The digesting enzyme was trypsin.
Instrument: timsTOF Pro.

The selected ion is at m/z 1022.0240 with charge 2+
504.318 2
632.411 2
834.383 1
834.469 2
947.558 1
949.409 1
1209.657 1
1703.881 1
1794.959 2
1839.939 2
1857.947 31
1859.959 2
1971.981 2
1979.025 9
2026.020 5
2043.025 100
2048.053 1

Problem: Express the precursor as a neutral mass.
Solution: Subtract 1.00728 from the m/z and multiply the result by 2: 2042.033 Da.

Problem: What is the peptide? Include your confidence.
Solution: ANPGFSM[Oxidation]LDFLSDKPFIK (99%)

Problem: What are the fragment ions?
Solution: y4 at 504.318, y5 at 632.411, b8 at 834.383, y7 at 834.469, y8 at 947.558, b9 at 949.409, y10 at 1209.657, y14 at 1703.881, y16-H2O at 1839.939, y16 at 1857.947, y17 at 1971.981, p at 2043.025

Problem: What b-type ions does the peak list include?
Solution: b8 and b9.

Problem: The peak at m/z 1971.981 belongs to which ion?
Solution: That peak, m/z 1971.981, is y17: the last 17 residues (NPGFSMLDFLSDKPFIK), charge 1+.